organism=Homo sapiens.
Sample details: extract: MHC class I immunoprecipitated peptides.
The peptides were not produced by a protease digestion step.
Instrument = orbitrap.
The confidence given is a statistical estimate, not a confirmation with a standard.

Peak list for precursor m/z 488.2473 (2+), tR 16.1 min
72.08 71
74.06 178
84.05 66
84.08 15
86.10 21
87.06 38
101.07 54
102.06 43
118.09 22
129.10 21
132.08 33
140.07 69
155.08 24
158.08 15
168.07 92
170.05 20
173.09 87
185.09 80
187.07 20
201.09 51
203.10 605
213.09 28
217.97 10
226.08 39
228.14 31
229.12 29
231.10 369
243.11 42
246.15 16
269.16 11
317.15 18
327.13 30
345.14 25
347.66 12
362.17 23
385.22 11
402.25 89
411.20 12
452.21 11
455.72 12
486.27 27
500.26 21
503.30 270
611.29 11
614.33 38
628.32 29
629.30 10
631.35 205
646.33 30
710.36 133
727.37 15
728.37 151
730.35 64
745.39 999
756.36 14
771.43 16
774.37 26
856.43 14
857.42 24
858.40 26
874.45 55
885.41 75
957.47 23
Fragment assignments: 118.09 = y1; 246.15 = y2; 402.25 = y3; 503.30 = y4; 631.35 = y5; 745.39 = y6; 874.45 = y7; 231.10 = b2; 345.14 = b3; 730.35 = b6; 858.40 = b7; 228.14 = y2-H2O; 229.12 = y2-NH3; 385.22 = y3-NH3; 486.27 = y4-NH3; 614.33 = y5-NH3; 728.37 = y6-NH3; 856.43 = y7-H2O; 857.42 = y7-NH3; 213.09 = b2-H2O; 327.13 = b3-H2O; 74.06 = a1; 203.10 = a2; 317.15 = a3; 243.11 = internal NQ; 500.26 = internal NQTR; 72.08 = immonium V; 84.05 = immonium E-H2O; 87.06 = immonium N; 101.07 = immonium Q; 102.06 = immonium E
Candidates, best first:
1) TENQTRQV (confidence 0.99)
Modifications: none
Molecular formula: C38H66N14O16
Calculated monoisotopic mass: 974.4781 Da
Precursor mass error: +2.0 ppm
Cleavages seen: 7 of 7
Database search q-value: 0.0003
Protein match: Integrin alpha-V (ITGAV, P06756)
Neutral mass: 974.480 Da
Residues the ladder does not order: none